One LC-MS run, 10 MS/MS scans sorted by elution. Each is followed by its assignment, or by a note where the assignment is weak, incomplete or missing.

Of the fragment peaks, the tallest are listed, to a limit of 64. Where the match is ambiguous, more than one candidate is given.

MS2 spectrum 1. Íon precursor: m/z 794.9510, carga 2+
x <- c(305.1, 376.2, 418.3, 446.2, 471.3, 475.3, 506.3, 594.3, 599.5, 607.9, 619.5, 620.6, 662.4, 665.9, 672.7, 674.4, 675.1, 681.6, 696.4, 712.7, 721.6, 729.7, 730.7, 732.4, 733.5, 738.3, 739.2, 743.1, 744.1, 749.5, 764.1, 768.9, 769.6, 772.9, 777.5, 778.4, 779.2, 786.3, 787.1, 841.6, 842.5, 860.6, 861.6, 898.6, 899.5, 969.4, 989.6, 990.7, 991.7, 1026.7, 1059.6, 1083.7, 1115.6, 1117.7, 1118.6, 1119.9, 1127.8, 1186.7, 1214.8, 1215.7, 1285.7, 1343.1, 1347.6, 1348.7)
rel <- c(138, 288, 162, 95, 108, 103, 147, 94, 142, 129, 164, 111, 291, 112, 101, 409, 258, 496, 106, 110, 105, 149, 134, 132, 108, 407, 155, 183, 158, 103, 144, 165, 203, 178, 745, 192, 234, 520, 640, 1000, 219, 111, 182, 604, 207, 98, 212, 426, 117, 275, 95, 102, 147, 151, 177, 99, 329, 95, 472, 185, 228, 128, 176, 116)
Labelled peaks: 471.3 b4, 506.3 y4, 599.5 b5, 619.5 y5, 732.4 y6, 738.3 y12++, 786.3 prec-NH3++, 860.6 y7, 969.4 b8, 989.6 y8, 1117.7 y9
Putative peptide: IKNDKEQLITVMR isolated at M+1, weak, 50%; IKN(+0.98)DKEQLITVMR, very weak, 30%; IKNDKEQ(+0.98)LITVMR, very weak, 20%
Species: Staphylococcus aureus

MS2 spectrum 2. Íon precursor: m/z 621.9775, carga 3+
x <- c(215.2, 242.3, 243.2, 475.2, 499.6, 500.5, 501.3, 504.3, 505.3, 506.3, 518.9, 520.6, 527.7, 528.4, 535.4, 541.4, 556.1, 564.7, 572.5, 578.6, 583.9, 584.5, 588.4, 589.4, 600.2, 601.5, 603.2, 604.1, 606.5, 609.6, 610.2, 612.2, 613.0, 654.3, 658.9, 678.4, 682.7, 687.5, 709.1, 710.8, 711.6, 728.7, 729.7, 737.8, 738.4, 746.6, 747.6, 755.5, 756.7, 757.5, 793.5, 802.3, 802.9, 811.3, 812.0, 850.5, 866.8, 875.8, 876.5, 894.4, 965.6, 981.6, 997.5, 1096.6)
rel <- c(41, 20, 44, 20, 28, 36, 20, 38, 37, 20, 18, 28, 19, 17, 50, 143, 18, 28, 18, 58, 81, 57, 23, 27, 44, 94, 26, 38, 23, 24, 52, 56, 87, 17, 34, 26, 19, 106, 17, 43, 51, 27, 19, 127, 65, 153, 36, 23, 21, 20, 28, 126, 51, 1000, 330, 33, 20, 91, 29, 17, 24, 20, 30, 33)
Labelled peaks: 215.2 a2, 243.2 b2, 541.4 y13+++, 600.2 y4, 601.5 y9++, 658.9 y10++, 687.5 y11++, 737.8 y12++, 802.3 y13-H2O++, 811.3 y13++, 875.8 y14++
Putative peptide: IEFTGN(+0.98)KETDKVYYR, strong, 95%
Molecular formula: C84H126N20O28
Species: Staphylococcus aureus

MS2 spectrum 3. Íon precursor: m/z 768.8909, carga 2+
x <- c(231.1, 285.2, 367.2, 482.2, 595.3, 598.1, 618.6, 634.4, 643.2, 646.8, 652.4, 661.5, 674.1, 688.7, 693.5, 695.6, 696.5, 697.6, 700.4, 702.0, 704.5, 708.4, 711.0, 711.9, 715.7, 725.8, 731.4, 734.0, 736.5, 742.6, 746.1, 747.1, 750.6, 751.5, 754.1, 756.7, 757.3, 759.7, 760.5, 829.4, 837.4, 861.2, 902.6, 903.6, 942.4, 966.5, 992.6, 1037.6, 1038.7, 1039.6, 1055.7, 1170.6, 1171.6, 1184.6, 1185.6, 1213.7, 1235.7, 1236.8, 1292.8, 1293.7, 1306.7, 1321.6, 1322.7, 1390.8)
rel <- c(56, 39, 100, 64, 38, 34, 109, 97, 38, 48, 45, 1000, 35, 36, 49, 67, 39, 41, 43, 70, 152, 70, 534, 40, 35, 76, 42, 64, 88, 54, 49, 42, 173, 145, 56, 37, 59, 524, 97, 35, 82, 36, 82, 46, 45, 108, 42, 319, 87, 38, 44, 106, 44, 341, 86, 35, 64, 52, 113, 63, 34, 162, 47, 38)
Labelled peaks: 367.2 y3, 595.3 y5, 661.5 y11++, 700.4 b6, 708.4 y6, 759.7 prec-H2O++, 829.4 b7, 837.4 y7, 942.4 b8, 966.5 y8, 1037.6 y9, 1038.7 y9 iso1, 1170.6 b10, 1171.6 b10 iso1, 1184.6 y10, 1185.6 y10 iso1, 1321.6 y11, 1322.7 y11 iso1, 1390.8 b12
Putative peptide: SKHFAEELLN(+0.98)GYK, very strong, 99%
Molecular formula: C70H105N17O22
Species: Staphylococcus aureus

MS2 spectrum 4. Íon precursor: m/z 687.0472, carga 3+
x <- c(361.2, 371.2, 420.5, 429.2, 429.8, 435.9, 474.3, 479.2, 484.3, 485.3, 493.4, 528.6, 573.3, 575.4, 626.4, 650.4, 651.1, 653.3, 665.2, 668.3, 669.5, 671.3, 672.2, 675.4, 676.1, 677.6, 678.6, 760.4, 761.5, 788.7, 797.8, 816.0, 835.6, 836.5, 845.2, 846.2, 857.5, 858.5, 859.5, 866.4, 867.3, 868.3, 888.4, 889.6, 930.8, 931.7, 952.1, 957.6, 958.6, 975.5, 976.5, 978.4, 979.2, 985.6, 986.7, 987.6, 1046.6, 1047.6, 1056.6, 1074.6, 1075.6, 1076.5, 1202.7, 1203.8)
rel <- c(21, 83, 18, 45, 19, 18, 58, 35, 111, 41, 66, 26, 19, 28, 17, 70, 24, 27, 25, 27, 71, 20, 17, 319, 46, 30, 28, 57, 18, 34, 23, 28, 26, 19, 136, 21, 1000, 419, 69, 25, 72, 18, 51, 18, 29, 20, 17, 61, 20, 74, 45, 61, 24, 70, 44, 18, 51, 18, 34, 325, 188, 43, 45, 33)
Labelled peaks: none
Putative peptide: no reliable match

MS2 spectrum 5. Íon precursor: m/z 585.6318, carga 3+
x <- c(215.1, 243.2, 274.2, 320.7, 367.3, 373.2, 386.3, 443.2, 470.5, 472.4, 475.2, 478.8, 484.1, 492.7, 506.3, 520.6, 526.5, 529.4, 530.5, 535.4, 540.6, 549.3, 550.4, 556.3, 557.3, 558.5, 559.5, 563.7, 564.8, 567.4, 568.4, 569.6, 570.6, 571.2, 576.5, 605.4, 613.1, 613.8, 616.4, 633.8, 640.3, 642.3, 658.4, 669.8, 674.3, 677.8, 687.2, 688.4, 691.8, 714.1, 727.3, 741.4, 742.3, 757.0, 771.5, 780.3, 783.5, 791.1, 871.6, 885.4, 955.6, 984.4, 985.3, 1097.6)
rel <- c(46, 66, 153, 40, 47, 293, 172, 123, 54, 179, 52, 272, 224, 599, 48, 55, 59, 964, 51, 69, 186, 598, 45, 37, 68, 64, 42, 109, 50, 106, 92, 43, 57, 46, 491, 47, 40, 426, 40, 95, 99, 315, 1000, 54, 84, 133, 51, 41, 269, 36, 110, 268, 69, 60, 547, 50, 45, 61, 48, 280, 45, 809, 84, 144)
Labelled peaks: 215.1 a2, 243.2 b2, 274.2 y2, 373.2 y3, 386.3 y7++, 443.2 b7++, 472.4 y4, 492.7 b8++, 529.4 y5, 530.5 y5 iso1, 549.3 b9++, 613.8 b10++, 640.3 y6-H2O, 642.3 b11++, 658.4 y6, 674.3 y12-H2O++, 691.8 b12++, 741.4 b13++, 757.0 y13++, 771.5 y7, 791.1 b14++, 885.4 b7, 984.4 b8, 985.3 b8 iso1, 1097.6 b9
Putative peptide: (+57.02)-GQFHENDVIEGVVVR, weak, 45%; GQFH(+57.02)ENDVIEGVVVR, very weak, 10%; GQFHE(+57.02)NDVIEGVVVR, very weak, 5%; anything else, weak, 40%

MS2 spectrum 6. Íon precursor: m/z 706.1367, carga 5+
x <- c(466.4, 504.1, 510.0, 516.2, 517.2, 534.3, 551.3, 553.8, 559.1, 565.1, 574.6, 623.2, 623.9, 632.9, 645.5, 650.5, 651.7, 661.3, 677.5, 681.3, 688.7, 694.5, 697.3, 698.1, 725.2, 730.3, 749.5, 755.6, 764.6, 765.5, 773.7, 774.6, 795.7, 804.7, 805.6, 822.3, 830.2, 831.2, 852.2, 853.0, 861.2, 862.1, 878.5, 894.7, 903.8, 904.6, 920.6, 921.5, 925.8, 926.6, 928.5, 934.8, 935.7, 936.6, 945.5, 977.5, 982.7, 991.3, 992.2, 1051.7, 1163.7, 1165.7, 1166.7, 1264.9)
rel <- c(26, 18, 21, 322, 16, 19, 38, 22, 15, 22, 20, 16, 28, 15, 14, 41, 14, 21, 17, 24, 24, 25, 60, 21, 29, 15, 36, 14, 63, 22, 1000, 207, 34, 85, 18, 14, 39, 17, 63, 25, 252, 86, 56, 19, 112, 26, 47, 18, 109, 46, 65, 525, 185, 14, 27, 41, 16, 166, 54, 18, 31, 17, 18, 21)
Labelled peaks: 773.7 y13++, 804.7 b13++, 861.2 b14++, 903.8 y15++, 934.8 b15++, 991.3 b16++
Putative peptide: EIGEFSEHHFYC(+57.02)AIFIPSTEDHAYQLEKK isolated at M+1, strong, 90%
Molecular formula: C161H229N39O49S
Species: Staphylococcus aureus

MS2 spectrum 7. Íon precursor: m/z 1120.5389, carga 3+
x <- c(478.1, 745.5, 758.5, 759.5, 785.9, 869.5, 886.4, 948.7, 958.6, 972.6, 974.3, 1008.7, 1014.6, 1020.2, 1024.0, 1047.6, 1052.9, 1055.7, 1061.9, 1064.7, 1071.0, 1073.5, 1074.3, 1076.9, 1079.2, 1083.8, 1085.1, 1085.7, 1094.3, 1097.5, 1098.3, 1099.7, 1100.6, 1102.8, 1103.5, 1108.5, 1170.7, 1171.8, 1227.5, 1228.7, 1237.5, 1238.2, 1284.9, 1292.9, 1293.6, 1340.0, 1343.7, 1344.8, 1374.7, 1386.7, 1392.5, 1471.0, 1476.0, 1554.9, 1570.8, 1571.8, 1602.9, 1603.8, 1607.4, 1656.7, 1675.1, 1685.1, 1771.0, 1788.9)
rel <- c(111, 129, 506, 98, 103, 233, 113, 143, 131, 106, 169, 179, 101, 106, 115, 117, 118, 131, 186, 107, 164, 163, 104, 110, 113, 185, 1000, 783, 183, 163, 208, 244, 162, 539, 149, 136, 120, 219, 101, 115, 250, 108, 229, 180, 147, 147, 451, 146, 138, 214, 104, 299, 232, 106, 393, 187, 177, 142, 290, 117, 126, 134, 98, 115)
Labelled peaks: 745.5 b15++, 758.5 y6, 759.5 y6 iso1, 869.5 y7-NH3, 958.6 b10, 1008.7 b20++, 1055.7 y18-H2O++ or b11-H2O, 1064.7 y18++, 1073.5 b11, 1074.3 b11 iso1, 1099.7 y9, 1100.6 y9 iso1, 1228.7 y10, 1237.5 b24++, 1343.7 y11, 1344.8 y11 iso1, 1476.0 b28++, 1570.8 y13, 1571.8 y13 iso1, 1602.9 b16, 1603.8 b16 iso1, 1788.9 b18
Putative peptide: KGESADSLGLDGTEEISVNIDENVQPHDYVK isolated at M+1, moderate, 80%; KGESADSLGLDGTEEISVN(+0.98)IDENVQPHDYVK, very weak, 5%
Species: Staphylococcus aureus

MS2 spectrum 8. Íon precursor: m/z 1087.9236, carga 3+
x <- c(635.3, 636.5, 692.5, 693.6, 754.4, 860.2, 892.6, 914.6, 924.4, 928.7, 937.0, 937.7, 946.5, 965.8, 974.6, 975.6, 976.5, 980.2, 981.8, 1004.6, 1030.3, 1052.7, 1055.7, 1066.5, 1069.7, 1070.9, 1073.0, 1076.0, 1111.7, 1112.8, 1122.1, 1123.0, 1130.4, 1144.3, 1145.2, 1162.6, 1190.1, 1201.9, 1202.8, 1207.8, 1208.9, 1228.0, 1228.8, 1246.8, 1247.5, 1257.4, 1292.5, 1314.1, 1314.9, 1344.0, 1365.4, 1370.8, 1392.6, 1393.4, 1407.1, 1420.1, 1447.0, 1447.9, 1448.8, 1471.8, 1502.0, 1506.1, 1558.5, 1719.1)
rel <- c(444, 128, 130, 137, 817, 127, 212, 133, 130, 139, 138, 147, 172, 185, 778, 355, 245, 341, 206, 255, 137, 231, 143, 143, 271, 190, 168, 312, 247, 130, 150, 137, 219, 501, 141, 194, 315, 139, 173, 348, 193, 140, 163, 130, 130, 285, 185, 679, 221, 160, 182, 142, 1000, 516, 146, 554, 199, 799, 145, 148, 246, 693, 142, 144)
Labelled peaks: 635.3 y5, 636.5 y5 iso1, 860.2 b16++, 928.7 y25+++, 946.5 b18++, 974.6 y8, 975.6 y8 iso1, 1004.6 y27+++, 1076.0 b20++, 1111.7 y9, 1112.8 y9 iso1, 1144.3 b21++, 1190.1 y21++, 1207.8 b11, 1208.9 b11 iso1, 1246.8 y22++, 1257.4 b23++, 1314.1 b24++, 1344.0 y24++, 1370.8 y11, 1392.6 y25++, 1420.1 b26++, 1471.8 y12, 1506.1 y27++, 1719.1 b16
Putative peptide: HIVQPGHIVLISPVLDATMQHPEIPDYLK isolated at M+1, very strong, 98%
Molecular formula: C150H238N38O41S
Species: Staphylococcus aureus

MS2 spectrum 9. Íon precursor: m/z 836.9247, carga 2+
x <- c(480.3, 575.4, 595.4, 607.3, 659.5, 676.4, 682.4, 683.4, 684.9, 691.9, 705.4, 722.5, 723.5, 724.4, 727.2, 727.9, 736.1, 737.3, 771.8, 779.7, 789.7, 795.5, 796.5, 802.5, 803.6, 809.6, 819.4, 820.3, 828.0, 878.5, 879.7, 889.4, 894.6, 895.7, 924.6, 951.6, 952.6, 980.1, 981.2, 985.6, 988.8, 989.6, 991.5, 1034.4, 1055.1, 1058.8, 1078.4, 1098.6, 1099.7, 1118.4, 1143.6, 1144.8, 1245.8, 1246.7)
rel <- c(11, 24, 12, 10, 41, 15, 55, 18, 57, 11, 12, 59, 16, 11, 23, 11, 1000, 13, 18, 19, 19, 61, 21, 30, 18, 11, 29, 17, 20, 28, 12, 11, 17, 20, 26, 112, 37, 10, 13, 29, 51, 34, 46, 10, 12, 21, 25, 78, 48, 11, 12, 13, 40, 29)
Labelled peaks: 575.4 b5, 682.4 y5, 683.4 y5 iso1, 722.5 b6, 723.5 b6 iso1, 736.1 y12++, 795.5 y6, 796.5 y6 iso1, 878.5 b8, 879.7 b8 iso1, 951.6 y8, 952.6 y8 iso1, 991.5 b9, 1078.4 b10, 1098.6 y9, 1099.7 y9 iso1, 1245.8 y10, 1246.7 y10 iso1
Putative peptide: MAPQFFGVISDYLK(+57.02), weak, 40%; MAPQFFGVISD(+57.02)YLK, very weak, 30%; anything else, very weak, 30%

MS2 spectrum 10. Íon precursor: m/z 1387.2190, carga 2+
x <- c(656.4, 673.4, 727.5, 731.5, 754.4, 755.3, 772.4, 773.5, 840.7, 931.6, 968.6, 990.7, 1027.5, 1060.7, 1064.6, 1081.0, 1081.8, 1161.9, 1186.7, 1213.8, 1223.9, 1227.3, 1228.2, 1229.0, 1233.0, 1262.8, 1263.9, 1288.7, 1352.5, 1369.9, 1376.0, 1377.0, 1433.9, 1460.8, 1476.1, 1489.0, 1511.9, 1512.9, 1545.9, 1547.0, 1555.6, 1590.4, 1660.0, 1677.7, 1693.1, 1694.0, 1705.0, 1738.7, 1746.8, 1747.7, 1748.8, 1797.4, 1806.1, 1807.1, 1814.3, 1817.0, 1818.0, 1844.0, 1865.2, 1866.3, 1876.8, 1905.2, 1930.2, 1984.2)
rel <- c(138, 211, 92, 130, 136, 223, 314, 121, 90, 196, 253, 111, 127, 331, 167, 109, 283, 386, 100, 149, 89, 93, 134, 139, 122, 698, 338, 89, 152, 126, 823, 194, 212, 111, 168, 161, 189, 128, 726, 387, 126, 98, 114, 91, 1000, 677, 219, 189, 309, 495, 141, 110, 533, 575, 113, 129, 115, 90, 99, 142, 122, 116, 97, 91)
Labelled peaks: 656.4 b6-NH3, 673.4 b6, 731.5 y6, 754.4 b7-H2O, 772.4 b7, 773.5 b7 iso1, 931.6 y8, 968.6 b9, 1060.7 y9, 1064.6 b10-NH3, 1081.8 b10, 1262.8 y11, 1263.9 y11 iso1, 1376.0 y12, 1377.0 y12 iso1, 1489.0 y13, 1511.9 b14, 1512.9 b14 iso1, 1545.9 y14, 1547.0 y14 iso1, 1693.1 y15, 1694.0 y15 iso1, 1806.1 y16, 1807.1 y16 iso1, 1905.2 y17, 1930.2 b18, 1984.2 y18-H2O
Putative peptide: VN(+0.98)DQTNVPVIFGILTTESIEQAVER, weak, 40%; VNDQTN(+0.98)VPVIFGILTTESIEQAVER, very weak, 30%; VNDQ(+0.98)TNVPVIFGILTTESIEQAVER, very weak, 20%
Species: Staphylococcus aureus

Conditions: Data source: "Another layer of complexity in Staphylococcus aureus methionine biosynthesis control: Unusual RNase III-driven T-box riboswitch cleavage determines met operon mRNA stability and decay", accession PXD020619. The material is from Staphylococcus aureus subsp. aureus str. Newman. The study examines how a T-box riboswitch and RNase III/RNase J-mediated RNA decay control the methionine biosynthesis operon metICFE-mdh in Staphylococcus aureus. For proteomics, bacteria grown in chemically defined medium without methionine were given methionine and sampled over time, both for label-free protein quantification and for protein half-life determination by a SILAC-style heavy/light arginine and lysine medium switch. Sample details: strain: Newman; material: cells; medium: chemically defined medium without methionine; treatment: methionine addition after methionine deprivation; dose: 10 mM methionine; time: 240 min after methionine addition; method: Orbitrap Elite, label-free. Digestion of the proteins employed trypsin. Method used for fragmentation: CID. Low-resolution MS/MS; allow 0.5 m/z on fragment masses.